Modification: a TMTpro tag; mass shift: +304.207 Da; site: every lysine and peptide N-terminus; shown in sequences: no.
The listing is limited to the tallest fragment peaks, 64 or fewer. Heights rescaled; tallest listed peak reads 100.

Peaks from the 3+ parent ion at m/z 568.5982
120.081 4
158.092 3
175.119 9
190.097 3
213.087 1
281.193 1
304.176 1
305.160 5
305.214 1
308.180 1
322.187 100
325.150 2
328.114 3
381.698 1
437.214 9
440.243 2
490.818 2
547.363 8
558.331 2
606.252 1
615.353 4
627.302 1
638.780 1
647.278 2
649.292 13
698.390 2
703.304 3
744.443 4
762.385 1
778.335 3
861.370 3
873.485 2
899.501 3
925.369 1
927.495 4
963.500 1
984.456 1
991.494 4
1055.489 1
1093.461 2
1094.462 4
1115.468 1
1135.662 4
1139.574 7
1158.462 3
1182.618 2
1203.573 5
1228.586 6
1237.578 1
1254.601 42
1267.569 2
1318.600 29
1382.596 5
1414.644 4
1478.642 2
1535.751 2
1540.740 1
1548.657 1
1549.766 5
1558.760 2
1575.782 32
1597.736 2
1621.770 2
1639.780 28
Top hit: RNGM(+15.99)M(+15.99)EPDDFR
ID confidence: 0.99
Modified residues: oxidation on M4 and oxidation on M5
Calculated monoisotopic mass: 1702.7728 Da
Mass error: -0.0 ppm
Bonds covered: 6 of 10
From protein: Alpha-actinin-3 (Actn3, O88990)
Protein's organism: Mus musculus
Precursor neutral mass: 1702.773 Da
What each peak is: 322.187 (y2+), 1318.600 (b9-CH4SO+), 649.292 (y5+), 175.119 (y1+), 437.214 (y3+), 547.363 (a2+), 305.160 (y2-NH3+), 1203.573 (b8-CH4SO+), 1382.596 (b9+), 120.081 (imm(F)), 991.494 (b6-CH4SO+), 615.353 (b3-NH3+), 328.114 (internal PDD), 778.335 (y6+), 158.092 (y1-NH3+), 861.370 (y7-CH4SO+), 325.150 (y5++), 1267.569 (b8+), 558.331 (b2-NH3+), 1055.489 (b6+), 762.385 (b4-NH3+), 305.214 (whole tag), 308.180 (b3-NH3++), 213.087 (internal PD), 925.369 (y7+), 381.698 (b4-NH3++), 304.176 (y2-H2O+)

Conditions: Source organism: Mus musculus. The sample: strain: C57BL/6J; genotype: wild type; mixed in run: ages 6, 15, 24 and 30 months. Digestion of the proteins employed trypsin. Acquisition was done on Orbitrap Fusion Lumos.